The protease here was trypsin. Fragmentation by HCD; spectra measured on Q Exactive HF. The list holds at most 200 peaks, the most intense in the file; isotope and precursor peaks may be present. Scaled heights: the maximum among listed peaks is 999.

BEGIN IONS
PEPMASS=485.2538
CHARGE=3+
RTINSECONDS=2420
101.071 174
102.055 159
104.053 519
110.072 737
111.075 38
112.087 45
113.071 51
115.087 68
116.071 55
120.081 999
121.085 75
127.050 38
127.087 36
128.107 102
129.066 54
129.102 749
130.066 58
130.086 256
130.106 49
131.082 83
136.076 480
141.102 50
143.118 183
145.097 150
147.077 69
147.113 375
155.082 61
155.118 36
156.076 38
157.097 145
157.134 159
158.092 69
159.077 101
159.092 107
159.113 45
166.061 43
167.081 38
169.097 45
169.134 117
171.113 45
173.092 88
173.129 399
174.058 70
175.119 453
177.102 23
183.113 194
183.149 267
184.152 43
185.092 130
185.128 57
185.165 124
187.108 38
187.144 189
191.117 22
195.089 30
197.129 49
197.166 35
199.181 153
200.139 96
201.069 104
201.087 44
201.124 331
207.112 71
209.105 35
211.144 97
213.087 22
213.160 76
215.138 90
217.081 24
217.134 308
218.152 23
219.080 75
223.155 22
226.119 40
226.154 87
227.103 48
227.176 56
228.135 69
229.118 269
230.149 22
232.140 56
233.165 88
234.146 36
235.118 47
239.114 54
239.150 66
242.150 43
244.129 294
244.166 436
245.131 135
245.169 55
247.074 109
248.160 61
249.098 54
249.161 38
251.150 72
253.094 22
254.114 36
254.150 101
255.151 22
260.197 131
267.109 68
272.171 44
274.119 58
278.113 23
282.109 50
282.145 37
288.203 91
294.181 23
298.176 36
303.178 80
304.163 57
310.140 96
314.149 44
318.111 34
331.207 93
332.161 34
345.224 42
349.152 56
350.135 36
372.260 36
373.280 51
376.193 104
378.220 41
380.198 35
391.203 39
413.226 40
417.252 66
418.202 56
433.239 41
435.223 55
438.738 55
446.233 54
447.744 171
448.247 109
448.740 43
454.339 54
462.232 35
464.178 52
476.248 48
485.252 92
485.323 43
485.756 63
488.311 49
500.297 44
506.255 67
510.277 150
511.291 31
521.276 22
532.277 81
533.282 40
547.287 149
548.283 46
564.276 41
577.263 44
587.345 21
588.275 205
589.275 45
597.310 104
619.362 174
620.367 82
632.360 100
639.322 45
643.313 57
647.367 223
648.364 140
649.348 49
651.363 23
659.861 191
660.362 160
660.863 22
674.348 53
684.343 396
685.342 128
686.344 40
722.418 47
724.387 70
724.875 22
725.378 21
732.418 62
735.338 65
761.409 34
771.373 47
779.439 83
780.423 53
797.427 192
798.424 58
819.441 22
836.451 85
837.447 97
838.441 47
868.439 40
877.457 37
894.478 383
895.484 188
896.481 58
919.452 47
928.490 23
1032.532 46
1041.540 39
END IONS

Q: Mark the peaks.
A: 120.081 (imm. F) | 110.072 (imm. H) | 175.119 (y1) | 684.343 (y6) | 894.478 (y8) | 201.124 (a2) | 229.118 (b2) | 797.427 (y7) | 895.484 (y8 isotope) | 447.744 (y8^2) | 510.277 (y4) | 685.342 (y6 isotope) | 448.247 (y8^2 isotope) | 597.310 (y5) | 485.252 (parent^3) | 121.085 (imm. F isotope) | 158.092 (y1-NH3) | 798.424 (y7 isotope) | 896.481 (y8 2nd isotope) | 438.738 (y8-H2O^2) | 112.087 (imm. R-NH3) | 314.149 (int(SPF-H2O)) | 686.344 (y6 2nd isotope) | 413.226 (y3) | 111.075 (imm. H isotope) | 877.457 (y8-NH3) | 298.176 (int(PLS)) | 332.161 (int(SPF)) | 521.276 (y9^2)

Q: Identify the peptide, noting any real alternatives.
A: LDSPFPLSSPHTR
Confidence: near certain, 99%

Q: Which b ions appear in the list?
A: b2.